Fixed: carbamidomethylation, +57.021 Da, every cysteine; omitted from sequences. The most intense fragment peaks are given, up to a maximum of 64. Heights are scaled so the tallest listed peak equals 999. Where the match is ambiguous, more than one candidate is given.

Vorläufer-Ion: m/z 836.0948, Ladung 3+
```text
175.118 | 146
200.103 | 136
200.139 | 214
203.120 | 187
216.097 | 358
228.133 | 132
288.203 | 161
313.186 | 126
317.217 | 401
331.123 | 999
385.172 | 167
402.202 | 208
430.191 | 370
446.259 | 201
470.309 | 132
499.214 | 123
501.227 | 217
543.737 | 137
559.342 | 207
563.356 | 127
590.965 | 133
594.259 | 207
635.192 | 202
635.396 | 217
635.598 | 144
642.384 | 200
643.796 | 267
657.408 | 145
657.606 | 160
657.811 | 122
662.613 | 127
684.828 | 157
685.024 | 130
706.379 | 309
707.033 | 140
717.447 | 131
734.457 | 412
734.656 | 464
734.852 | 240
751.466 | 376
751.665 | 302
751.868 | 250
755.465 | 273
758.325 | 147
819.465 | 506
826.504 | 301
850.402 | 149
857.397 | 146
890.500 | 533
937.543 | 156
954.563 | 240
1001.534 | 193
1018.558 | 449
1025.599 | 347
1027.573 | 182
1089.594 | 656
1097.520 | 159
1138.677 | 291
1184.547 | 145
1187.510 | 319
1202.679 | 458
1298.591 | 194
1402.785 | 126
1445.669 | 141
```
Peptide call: TNDVAGDGTTTATVLAQAIM(+15.99)LEGLK 0.99
Modifications: oxidation on M20 | Precursor mass error: -0.3 ppm | Precursor neutral mass: 2505.263 Da
Identified fragments: 200.103 = internal-AQ, 216.097 = b2, 228.133 = internal-VAG, 313.186 = internal-LAQ, 317.217 = y3, 331.123 = b3, 430.191 = b4, 446.259 = y4, 501.227 = b5, 559.342 = y5, 642.384 = y6-64, 706.379 = y6, 755.465 = y7-64, 819.465 = y7, 826.504 = y8-64, 890.500 = y8, 954.563 = y9-64, 1001.534 = y9-17, 1018.558 = y9, 1025.599 = y10-64, 1089.594 = y10, 1138.677 = y11-64, 1187.510 = b13-18, 1202.679 = y11, 1402.785 = y13

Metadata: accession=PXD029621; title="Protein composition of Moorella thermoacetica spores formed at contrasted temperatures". Sample organism: Moorella thermoacetica ATCC 39073. Recorded for this sample: strain: ATCC 39073; material: spores; treatment: sporulation at 55 °C; medium: meat liver agar; extract: total spore protein extract. Peptides were produced with trypsin as the protease. For these measurements the instrument was Exactive Plus and fragmentation was done by HCD.